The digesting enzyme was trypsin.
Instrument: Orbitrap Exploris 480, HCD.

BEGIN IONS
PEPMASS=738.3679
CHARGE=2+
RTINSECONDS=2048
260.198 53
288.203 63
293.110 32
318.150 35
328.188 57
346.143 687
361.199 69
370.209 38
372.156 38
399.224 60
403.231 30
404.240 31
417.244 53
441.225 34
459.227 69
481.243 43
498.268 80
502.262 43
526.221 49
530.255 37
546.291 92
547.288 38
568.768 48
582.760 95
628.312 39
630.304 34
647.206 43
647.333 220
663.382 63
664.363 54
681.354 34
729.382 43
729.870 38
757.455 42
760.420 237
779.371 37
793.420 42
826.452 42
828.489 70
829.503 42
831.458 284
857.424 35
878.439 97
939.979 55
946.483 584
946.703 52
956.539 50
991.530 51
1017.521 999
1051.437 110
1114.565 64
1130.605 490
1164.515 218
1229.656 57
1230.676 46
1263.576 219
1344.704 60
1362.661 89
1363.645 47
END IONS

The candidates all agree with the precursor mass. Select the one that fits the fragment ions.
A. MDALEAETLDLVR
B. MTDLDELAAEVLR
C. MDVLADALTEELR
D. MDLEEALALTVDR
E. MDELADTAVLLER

(C)
Matched b and y ions by option: 2 for A, 2 for B, 12 for C, 2 for D and 3 for E.

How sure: 0.90
Assignments:
* 1017.521 = y9
* 346.143 = b3
* 946.483 = y8
* 1130.605 = y10
* 831.458 = y7
* 760.420 = y6
* 647.333 = y5
* 546.291 = y4
* 459.227 = b4
* 288.203 = y2
* 1344.704 = y12
* 399.224 = internal DVLA
* 328.188 = internal DVL
* 417.244 = y3
* 318.150 = a3
* 630.304 = y5-NH3